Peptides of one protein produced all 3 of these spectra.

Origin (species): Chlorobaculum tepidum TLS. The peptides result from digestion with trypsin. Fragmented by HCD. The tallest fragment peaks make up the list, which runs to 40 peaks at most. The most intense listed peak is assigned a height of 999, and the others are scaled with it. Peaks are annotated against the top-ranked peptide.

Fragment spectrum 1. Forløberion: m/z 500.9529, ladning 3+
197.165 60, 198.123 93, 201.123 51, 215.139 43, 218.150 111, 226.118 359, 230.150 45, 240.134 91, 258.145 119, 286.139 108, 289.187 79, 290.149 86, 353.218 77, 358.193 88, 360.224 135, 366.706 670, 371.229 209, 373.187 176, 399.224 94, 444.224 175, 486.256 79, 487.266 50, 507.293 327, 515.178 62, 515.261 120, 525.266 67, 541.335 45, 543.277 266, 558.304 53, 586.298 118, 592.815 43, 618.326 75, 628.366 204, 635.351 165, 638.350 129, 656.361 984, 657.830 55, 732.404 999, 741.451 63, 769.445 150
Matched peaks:
* 218.15 = y2 +AK
* 289.19 = y3 +A
* 360.22 = y4 +A
* 507.29 = y5 +F
* 635.35 = y6 +Q
* 732.40 = y7 +P
* 366.71 = y7 2+
* 258.15 = b2 +KE
* 371.23 = b3 +I
* 486.26 = b4 +D
* 543.28 = b5 +G
* 656.36 = b6 +L
* 769.45 = b7 +I
* 201.12 = y2-NH3
* 618.33 = y6-NH3
* 358.19 = y7-NH3 2+
* 240.13 = b2-H2O
* 353.22 = b3-H2O
* 525.27 = b5-H2O
* 638.35 = b6-H2O
* 230.15 = a2
* 628.37 = a6
* 741.45 = a7
* 198.12 = int. PQ-CO
* 226.12 = int. PQ
* 286.14 = int. IDG
* 290.15 = int. FAA
* 373.19 = int. PQF
* 399.22 = int. IDGL
* 444.22 = int. PQFA
* 515.26 = int. PQFAA
* 586.30 = int. PQFAAA
Peptide matches:
1. KEIDGLIPQFAAAK, confident, 99%

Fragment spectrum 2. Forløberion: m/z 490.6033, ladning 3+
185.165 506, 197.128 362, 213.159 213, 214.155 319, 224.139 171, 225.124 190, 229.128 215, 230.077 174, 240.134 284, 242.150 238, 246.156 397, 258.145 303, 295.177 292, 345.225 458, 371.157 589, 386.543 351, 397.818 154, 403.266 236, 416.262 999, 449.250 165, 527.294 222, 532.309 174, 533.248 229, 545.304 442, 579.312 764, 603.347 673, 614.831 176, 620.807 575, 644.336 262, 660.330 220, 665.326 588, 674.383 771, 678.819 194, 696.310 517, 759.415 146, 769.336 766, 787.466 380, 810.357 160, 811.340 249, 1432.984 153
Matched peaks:
* 403.27 = y3 +KQK
* 532.31 = y4 +E
* 603.35 = y5 +A
* 674.38 = y6 +A
* 787.47 = y7 +L
* 579.31 = y11 2+
* 386.54 = y11 3+
* 614.83 = y12 2+ +A
* 242.15 = b2 +QL
* 258.15 = y2-NH3
* 224.14 = b2-H2O
* 225.12 = b2-NH3
* 295.18 = b3-H2O
* 449.25 = b5-H2O
* 665.33 = b7-H2O
* 214.16 = a2
* 371.16 = int. PGTD
Peptide matches:
1. QLAPGTDLAAEKQK, confident, 99%

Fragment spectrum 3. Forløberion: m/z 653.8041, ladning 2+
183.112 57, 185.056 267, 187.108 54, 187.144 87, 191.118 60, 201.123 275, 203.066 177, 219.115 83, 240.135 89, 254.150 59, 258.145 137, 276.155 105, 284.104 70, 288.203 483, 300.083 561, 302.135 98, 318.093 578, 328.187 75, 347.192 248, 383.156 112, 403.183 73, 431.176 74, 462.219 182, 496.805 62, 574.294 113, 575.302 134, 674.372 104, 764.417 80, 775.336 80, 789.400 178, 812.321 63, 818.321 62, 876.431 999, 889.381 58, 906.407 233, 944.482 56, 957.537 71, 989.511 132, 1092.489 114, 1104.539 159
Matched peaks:
* 276.16 = y2 +EK
* 347.19 = y3 +A
* 462.22 = y4 +D
* 575.30 = y5 +L
* 674.37 = y6 +V
* 789.40 = y7 +D
* 876.43 = y8 +S
* 989.51 = y9 +I
* 1104.54 = y10 +D
* 203.07 = b2 +DS
* 318.09 = b3 +D
* 431.18 = b4 +I
* 258.15 = y2-H2O
* 185.06 = b2-H2O
* 300.08 = b3-H2O
* 403.18 = a4
* 183.11 = int. IS-H2O
* 201.12 = int. IS
* 302.14 = int. SDV
* 328.19 = int. DVL
Peptide matches:
1. DSDISDVLDAEK, confident, 99%

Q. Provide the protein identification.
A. Peptidyl-prolyl cis-trans isomerase, PpiC-type (CT0203, Q8KFW7).

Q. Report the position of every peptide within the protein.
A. KEIDGLIPQFAAAK (264-277), DSDISDVLDAEK (526-537), QLAPGTDLAAEKQK (656-669).

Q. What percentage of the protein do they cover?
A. A total of 40 of 700 residues (6%).